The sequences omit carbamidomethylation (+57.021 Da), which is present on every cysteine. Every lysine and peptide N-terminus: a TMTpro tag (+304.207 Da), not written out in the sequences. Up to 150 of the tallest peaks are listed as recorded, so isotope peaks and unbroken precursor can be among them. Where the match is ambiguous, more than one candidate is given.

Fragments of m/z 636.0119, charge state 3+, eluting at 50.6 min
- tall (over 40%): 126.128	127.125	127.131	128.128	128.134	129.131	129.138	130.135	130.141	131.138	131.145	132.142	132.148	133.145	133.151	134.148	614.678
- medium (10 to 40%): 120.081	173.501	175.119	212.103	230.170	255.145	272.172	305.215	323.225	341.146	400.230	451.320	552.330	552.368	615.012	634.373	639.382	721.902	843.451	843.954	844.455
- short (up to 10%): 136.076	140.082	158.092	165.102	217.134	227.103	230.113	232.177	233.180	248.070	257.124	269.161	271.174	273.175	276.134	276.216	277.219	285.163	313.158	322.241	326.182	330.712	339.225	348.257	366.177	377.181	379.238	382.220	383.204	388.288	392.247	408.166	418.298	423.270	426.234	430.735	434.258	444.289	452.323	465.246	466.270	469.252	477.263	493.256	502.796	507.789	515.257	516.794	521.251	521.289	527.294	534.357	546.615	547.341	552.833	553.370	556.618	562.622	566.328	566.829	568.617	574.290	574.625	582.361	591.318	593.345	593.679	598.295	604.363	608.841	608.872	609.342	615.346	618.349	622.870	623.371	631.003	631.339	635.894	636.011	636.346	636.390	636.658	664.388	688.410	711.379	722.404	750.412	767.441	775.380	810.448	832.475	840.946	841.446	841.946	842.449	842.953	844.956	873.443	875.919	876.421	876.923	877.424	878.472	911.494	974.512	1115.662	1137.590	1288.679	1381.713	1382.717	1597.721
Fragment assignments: immonium F (120.08) | reporter ion (126.13) | reporter ion (127.13) | reporter ion (127.13) | reporter ion (128.13) | reporter ion (128.13) | reporter ion (129.13) | reporter ion (129.14) | reporter ion (130.14) | reporter ion (130.14) | reporter ion (131.14) | reporter ion (131.15) | reporter ion (132.14) | reporter ion (132.15) | reporter ion (133.15) | reporter ion (133.15) | reporter ion (134.15) | y1-17 (158.09) | y1 (175.12) | y2-17 (255.15) | b2-17^2+ (271.17) | y2 (272.17) | y2 isotope (273.18) | tag ion (305.22) | y3-18 (382.22) | y3-17 (383.20) | y3 (400.23) | b5^2+ (466.27) | b6-18^2+ (507.79) | y4 (515.26) | b6^2+ (516.79) | b7^2+ (566.33) | b7^2+ isotope (566.83) | y5-64 (598.30) | precursor-64^3+ (614.68) | precursor-64^3+ isotope (615.01) | precursor-64^3+ 2nd isotope (615.35) | b8^2+ (622.87) | b8^2+ isotope (623.37) | precursor^3+ (636.01) | precursor^3+ isotope (636.35) | b3-17 (688.41) | y6-64 (711.38) | y6 (775.38) | y7-64 (810.45) | y8-64 (911.49) | y10-64 (1137.59) | y12-64 (1381.71) | y12-64 isotope (1382.72)
Likeliest peptide: RPFPETVLM[+15.9949]DQPR
Conf.: secure, 99%
Alternative assignments: -
Modified residues: oxidation on M9
Formula: C78[13C]7H137N21[15N]2O24S
Mass error: +1.9 ppm
Bond coverage: 8 of 12
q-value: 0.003
From protein: T-complex 11 like 1 (Tcp11l1, A0A8I5ZPS2)
Protein's organism: Rattus norvegicus
Neutral mass: 1905.014 Da

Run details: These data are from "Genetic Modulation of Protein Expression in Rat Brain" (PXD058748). Species: Rattus norvegicus. Recorded for this sample: material: whole brain. Protein digestion was performed with trypsin. Run on Orbitrap Fusion, fragmented with HCD.